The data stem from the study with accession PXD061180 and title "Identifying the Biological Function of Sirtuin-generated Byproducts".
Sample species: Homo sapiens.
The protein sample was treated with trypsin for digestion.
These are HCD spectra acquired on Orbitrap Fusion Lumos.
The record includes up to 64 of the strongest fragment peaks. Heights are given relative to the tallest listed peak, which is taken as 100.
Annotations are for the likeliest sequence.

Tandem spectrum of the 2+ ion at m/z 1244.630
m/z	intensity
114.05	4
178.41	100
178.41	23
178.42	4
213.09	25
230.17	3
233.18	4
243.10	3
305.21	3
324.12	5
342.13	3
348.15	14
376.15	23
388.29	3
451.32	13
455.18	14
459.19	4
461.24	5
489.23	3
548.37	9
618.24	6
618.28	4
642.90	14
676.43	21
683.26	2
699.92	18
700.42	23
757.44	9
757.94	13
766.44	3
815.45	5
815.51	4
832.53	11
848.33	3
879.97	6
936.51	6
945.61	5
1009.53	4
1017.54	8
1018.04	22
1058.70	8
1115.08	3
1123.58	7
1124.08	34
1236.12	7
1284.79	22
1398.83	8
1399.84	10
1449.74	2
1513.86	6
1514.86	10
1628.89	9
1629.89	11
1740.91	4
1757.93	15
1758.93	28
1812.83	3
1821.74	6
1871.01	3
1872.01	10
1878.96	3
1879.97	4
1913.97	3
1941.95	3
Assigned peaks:
* 451.32 = y1+ +K[TMTpro]
* 676.43 = y3+ +PQ
* 832.53 = y4+ +R
* 945.61 = y5+ +I
* 1058.70 = y6+ +L
* 1284.79 = y8+ +PE
* 1398.83 = y9+ +N
* 699.92 = y9++
* 1513.86 = y10+ +D
* 757.44 = y10++
* 1628.89 = y11+ +D
* 1757.93 = y12+ +E
* 1871.01 = y13+ +I
* 1017.54 = y14++ +Y
* 1123.58 = y16++ +PD
* 114.05 = b1+ +[Acetyl]-A
* 243.10 = b2+ +E
* 455.18 = b4+ +PD
* 618.24 = b5+ +Y
* 1812.83 = b15+
* 815.51 = y4-NH3+
* 1740.91 = y12-NH3+
* 1115.08 = y16-NH3++
* 1236.12 = precursor-NH3++
* 324.12 = int. EPD-H2O
* 342.13 = int. EPD
* 376.15 = int. PDY
* 489.23 = int. PDYI
* 618.28 = int. PDYIE
* 305.21 = tag ion
* 700.42 = y9++ 13C
* 757.94 = y10++ 13C
* 1399.84 = y9+ 13C
* 1514.86 = y10+ 13C
* 1629.89 = y11+ 13C
* 1758.93 = y12+ 13C
Putative peptide: [Acetyl]-AEPDYIEDDNPELIRPQK[TMTpro]
Confidence: very high
Chemical formula: C103[13C]7H171N25[15N]2O38
Monoisotopic mass: 2487.2454 Da
Backbone bonds with an ion: 14 of 17
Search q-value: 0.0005
From protein: Protein FAM107B (FAM107B, Q9H098)
Observed mass: 2487.245 Da
Residues the ladder does not order: P3-D4, P11-E12, P16-Q17